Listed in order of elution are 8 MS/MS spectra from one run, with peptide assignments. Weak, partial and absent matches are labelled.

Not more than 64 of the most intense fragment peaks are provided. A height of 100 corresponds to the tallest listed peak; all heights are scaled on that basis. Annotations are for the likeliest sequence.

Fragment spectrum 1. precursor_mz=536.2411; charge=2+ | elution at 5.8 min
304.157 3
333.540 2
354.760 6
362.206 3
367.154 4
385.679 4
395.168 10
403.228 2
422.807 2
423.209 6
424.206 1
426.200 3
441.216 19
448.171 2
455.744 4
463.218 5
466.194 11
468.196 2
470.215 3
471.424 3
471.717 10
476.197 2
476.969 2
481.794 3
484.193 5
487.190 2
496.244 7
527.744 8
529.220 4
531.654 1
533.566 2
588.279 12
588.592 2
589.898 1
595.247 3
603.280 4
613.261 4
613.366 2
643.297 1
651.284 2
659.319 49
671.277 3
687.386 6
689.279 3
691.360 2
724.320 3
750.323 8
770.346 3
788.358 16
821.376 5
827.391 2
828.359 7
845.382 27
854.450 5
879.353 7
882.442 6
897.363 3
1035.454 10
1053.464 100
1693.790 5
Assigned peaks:
  304.157 y2+ +ER
  441.216 y3+ +H
  588.279 y4+ +F
  659.319 y5+ +A
  788.358 y6+ +E
  845.382 y7+ +G
  471.717 y8++ +P
  484.193 b5+
  897.363 b8+ +FHE
  423.209 y3-H2O+
  770.346 y6-H2O+
  385.679 y6-H2O++
  828.359 y7-NH3+
  466.194 b5-H2O+
  613.261 b6-H2O+
  750.323 b7-H2O+
  879.353 b8-H2O+
Best match: EPGEAFHER
Certainty: 0.99
Lower-ranked matches: none found
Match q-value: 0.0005
Source protein: PCI domain-containing protein (PDIGIT_LOCUS7693, A0A9W4UER1)
Measured neutral mass: 1070.468 Da

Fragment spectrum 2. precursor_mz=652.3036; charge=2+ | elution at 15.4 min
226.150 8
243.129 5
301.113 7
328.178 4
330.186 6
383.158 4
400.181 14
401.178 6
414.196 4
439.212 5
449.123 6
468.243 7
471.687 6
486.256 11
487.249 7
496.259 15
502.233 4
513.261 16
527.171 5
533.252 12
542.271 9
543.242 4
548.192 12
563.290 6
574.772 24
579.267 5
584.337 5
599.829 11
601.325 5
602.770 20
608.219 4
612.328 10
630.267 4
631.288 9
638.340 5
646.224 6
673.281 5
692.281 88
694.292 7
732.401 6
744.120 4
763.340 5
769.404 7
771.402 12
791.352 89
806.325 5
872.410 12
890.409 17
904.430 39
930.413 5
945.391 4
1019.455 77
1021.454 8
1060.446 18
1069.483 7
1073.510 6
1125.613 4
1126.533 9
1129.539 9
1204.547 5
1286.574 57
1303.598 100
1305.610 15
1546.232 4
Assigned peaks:
  692.281 y6+
  791.352 y7+ +V
  904.430 y8+ +I
  1019.455 y9+ +D
  1204.547 y11+ +GQ
  602.770 y11++
  400.181 b4+
  513.261 b5+ +I
  612.328 b6+ +V
  1060.446 b10+
  383.158 b4-NH3+
  584.337 a6+
  1303.598 parent+
  301.113 internal GQD
  414.196 internal GQDI
  449.123 internal C[+57.0215]C[+57.0215]GA
Best match: VGQDIVC[+57.0215]C[+57.0215]GAPK
Certainty: 0.99
Lower-ranked matches: none found
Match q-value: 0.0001
Source protein: Amine oxidase (PDIGIT_LOCUS8164, A0A9W4UI21)
Measured neutral mass: 1302.593 Da

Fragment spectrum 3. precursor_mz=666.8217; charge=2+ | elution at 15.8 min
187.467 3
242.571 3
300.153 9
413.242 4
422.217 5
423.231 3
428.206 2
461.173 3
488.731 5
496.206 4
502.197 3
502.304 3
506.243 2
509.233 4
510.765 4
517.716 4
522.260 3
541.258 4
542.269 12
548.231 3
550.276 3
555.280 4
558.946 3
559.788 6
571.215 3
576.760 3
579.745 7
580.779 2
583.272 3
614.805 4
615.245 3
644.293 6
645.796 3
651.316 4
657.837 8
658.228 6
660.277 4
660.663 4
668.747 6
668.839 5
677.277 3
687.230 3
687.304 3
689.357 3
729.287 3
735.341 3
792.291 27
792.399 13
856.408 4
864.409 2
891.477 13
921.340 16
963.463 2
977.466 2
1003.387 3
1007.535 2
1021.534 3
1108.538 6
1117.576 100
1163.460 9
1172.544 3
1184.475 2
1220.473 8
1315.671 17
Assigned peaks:
  422.217 y4+
  792.399 y8+
  891.477 y9+ +V
  510.765 y10++ +E
  1117.576 y11+ +P
  541.258 b5+
  550.276 y11-H2O++
  657.837 parent-H2O++
  583.272 internal PEVGEA
Best match: NTPEVGEAITSSK
Certainty: 0.90
Lower-ranked matches: none found
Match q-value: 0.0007
Source protein: Succinate-semialdehyde dehydrogenase (PDIGIT_LOCUS9045, A0A9W4UJR0)
Measured neutral mass: 1331.629 Da

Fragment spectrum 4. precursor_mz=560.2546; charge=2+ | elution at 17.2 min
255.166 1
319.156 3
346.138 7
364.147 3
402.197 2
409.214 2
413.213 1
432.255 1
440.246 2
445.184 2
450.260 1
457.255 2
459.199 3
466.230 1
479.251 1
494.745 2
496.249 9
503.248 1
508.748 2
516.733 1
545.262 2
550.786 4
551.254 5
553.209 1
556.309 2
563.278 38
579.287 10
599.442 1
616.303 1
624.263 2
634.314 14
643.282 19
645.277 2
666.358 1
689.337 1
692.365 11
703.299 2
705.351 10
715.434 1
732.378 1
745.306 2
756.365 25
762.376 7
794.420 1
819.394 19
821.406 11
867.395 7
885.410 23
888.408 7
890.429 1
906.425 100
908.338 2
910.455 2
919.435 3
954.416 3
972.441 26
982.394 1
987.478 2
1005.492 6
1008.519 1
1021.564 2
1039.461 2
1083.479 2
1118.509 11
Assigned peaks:
  409.214 y3+ +AYR
  496.249 y4+ +S
  643.282 y5+ +M[+15.9949]
  756.365 y6+ +L
  885.410 y7+ +E
  972.441 y8+ +S
  364.147 b3+ +FSE
  624.263 b5+ +LM[+15.9949]
  579.287 y5-CH4SO+
  692.365 y6-CH4SO+
  821.406 y7-CH4SO+
  867.395 y7-H2O+
  954.416 y8-H2O+
  346.138 b3-H2O+
  551.254 parent-H2O++
Best match: FSELM[+15.9949]SAYR
Certainty: 0.99
Lower-ranked matches: none found
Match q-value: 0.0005
Source protein: ATP synthase subunit 5, mitochondrial (PDIGIT_LOCUS12720, A0A9W4XPI7)
Measured neutral mass: 1118.495 Da

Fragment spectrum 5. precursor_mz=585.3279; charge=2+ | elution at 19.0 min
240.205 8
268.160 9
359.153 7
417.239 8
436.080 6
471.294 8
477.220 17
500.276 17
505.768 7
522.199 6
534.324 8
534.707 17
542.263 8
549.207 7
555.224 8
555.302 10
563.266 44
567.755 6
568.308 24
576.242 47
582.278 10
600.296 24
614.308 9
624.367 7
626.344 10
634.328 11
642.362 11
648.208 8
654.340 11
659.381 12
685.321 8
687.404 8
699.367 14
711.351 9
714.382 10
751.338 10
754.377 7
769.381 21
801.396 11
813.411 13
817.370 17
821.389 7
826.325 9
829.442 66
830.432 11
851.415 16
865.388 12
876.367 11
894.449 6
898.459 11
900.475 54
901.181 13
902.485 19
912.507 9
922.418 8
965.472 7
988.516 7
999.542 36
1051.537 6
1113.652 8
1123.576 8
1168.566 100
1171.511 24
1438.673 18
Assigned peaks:
  471.294 y4+
  829.442 y8+
  900.475 y9+ +A
  999.542 y10+ +V
  500.276 y10++
  600.296 b7+
  699.367 b8+ +V
  582.278 b7-H2O+
  359.153 internal GDSV
Best match: AVVAGDSVLPNK
Certainty: 0.90
Lower-ranked matches: none found
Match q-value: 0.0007
Source protein: TLC domain-containing protein (PDIGIT_LOCUS3374, A0A9W4XJ30)
Measured neutral mass: 1168.641 Da

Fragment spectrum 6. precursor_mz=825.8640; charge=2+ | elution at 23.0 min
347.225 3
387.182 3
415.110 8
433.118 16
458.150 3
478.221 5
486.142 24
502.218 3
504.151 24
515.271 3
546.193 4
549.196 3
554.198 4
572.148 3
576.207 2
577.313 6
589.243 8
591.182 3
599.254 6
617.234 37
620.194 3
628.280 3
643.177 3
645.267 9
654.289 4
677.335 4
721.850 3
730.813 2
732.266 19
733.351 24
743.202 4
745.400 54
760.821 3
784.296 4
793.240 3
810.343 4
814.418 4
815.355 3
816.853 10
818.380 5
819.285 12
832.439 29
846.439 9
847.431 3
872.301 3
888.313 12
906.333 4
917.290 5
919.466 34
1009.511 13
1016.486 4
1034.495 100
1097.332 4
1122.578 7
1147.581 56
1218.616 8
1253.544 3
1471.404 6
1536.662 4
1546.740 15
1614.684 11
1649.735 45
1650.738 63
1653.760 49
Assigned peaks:
  347.225 y3+ +SLK
  577.313 y5+ +TE
  745.400 y7+ +PA
  832.439 y8+ +S
  919.466 y9+ +S
  1034.495 y10+ +D
  1147.581 y11+ +I
  1218.616 y12+ +A
  433.118 b4+
  504.151 b5+ +A
  617.234 b6+ +I
  732.266 b7+ +D
  819.285 b8+ +S
  906.333 b9+ +S
  814.418 y8-H2O+
  1016.486 y10-H2O+
  415.110 b4-H2O+
  486.142 b5-H2O+
  888.313 b9-H2O+
  589.243 a6+
  816.853 parent-H2O++
  387.182 internal DSAI
Best match: DDDSAIDSSPATESLK
Certainty: 0.99
Lower-ranked matches: none found
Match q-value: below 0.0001
Source protein: PPM-type phosphatase domain-containing protein (PDIGIT_LOCUS5684, A0A9W4UAI0)
Measured neutral mass: 1649.713 Da

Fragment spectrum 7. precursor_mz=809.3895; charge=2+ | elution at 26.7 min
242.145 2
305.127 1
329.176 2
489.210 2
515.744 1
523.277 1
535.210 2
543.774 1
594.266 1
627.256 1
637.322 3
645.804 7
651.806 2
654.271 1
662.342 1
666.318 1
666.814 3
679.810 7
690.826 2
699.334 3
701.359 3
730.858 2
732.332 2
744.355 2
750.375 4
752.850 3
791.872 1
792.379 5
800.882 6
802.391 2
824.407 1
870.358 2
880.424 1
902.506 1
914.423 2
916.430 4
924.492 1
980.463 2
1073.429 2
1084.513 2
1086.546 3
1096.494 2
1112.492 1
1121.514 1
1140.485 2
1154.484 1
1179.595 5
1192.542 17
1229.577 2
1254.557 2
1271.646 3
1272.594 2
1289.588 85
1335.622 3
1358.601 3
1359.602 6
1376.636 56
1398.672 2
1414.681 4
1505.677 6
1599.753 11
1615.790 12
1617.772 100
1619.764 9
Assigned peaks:
  750.375 y6+
  980.463 y8+ +TE
  1192.542 y10+ +PD
  1289.588 y11+ +P
  1376.636 y12+ +S
  752.850 y13++ +Q
  242.145 b2+ +IQ
  329.176 b3+ +S
  523.277 b5+ +PP
  1272.594 y11-NH3+
  1358.601 y12-H2O+
  1359.602 y12-NH3+
  679.810 y12-H2O++
  1112.492 b10-NH3+
  800.882 parent-NH3++
  1617.772 parent+
  654.271 internal PPDTEN
Best match: IQSPPDTENFLDNK
Certainty: 0.90
Lower-ranked matches: none found
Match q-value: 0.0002
Source protein: methylmalonate-semialdehyde dehydrogenase (CoA acylating) (PDIGIT_LOCUS5205, A0A9W4UC23)
Measured neutral mass: 1616.764 Da

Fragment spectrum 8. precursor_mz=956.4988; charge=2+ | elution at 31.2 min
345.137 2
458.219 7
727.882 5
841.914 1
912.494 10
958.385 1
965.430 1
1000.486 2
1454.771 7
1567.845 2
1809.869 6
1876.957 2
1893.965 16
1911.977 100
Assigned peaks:
  912.494 y8+
  1454.771 y14+
  727.882 y14++
  1567.845 y15+ +L
  345.137 b3+ +QTD
  458.219 b4+ +L
  1000.486 b10+
  1911.977 parent+
Best match: QTDLPSGTSIPTLEEPVK
Certainty: 0.60
Lower-ranked matches: none found
Measured neutral mass: 1910.983 Da

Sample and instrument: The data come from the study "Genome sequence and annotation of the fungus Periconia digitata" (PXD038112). The sample was prepared from Periconia digitata. Mycelium ground in liquid nitrogen, sequential Tris/NaCl/urea/guanidine extraction, reduction, alkylation, trypsin digestion, C18 cleanup; nanoUHPLC timsTOF Pro PASEF DDA, Aurora C18 column, 57 min gradient. The sample: strain: Y3 (CNCM I-4278); material: mycelium. Proteins were subjected to digestion with trypsin. Acquired on timsTOF Pro.